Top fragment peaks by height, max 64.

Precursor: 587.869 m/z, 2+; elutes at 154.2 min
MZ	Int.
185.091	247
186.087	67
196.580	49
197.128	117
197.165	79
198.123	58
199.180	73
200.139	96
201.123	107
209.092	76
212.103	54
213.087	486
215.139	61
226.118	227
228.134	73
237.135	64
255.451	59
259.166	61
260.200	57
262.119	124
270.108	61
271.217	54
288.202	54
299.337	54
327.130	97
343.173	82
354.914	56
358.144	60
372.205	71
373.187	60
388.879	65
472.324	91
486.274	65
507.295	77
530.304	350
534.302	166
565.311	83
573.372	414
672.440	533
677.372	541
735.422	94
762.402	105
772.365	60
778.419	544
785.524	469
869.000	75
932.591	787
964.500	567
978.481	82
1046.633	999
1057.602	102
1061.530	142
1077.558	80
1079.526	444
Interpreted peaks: 1046.63: y9 | 932.59: y8 | 672.44: y6 | 785.52: y7 | 573.37: y5 | 226.12: b2-NH3 | 472.32: y4 | 372.21: b3-H2O | 486.27: b4-NH3 | 373.19: b3-NH3 | 288.20: y2
First choice: KNFLVTALLR
Chance of being right: 0.99
Next best: none in contention
Modified residues: none
Chemical formula: C55H95N15O13
Calculated monoisotopic mass: 1173.7234 Da
Explained intensity: 38%
Backbone bonds with an ion: 7 of 9
Protein's organism: Chlorobaculum tepidum
Measured neutral mass: 1173.723 Da
Order not shown by the fragments: A7-L8, L9-R10

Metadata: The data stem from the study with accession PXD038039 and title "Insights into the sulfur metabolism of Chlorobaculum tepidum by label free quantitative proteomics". This one is from Chlorobaculum tepidum TLS. Sample details: material: whole cell lysate; time: 40 hours post incubation. Proteins were subjected to digestion with trypsin. Fragmentation method: HCD.